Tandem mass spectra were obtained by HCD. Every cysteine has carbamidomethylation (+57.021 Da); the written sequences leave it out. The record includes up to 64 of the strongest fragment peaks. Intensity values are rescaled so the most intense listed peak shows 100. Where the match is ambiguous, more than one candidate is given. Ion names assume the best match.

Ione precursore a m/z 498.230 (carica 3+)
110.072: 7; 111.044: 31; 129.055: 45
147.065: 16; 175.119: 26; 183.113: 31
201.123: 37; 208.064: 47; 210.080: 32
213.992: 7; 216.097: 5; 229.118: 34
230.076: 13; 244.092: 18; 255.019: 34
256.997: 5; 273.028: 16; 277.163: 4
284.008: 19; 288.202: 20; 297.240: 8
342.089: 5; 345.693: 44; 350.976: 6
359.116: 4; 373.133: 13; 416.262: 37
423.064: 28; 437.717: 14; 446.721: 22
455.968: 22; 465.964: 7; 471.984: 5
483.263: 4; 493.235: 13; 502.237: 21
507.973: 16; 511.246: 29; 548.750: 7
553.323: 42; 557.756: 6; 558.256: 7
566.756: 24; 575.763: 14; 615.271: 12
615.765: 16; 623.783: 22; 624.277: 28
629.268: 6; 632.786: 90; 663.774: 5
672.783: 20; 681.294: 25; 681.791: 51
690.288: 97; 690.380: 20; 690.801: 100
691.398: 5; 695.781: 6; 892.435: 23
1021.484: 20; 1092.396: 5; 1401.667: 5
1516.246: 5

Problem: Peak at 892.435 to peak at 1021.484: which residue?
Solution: Delta = 129.049; match: glutamate (E) (residue mass 129.043).

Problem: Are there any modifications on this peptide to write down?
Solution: No modifications to list.

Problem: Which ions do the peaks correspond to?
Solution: 175.119 y1 +R | 288.202 y2 +L | 416.262 y3 +Q | 553.323 y4 +H | 277.163 y4++ | 690.380 y5 +H | 345.693 y5++ | 892.435 y7 +SD | 446.721 y7++ | 1021.484 y8 +E | 511.246 y8++ | 575.763 y9++ +E | 632.786 y10++ +N | 229.118 b2 +LD | 437.717 y7-H2O++ | 502.237 y8-H2O++ | 566.756 y9-H2O++ | 623.783 y10-H2O++ | 624.277 y10-NH3++ | 681.294 y11-H2O++ | 681.791 y11-NH3++ | 201.123 a2 | 216.097 internal-NE-CO | 230.076 internal-DN | 244.092 internal-NE | 373.133 internal-NEE | 110.072 imm(H)

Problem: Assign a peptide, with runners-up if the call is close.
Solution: LDNEESDHHQLR, very strong

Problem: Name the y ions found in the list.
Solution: y1, y2, y3, y4, y5, y7, y8, y9 and y10.

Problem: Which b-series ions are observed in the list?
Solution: b2.

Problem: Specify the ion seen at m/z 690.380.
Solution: That's y5 at m/z 690.380, in other words the last 5 residues (HHQLR), charge 1+.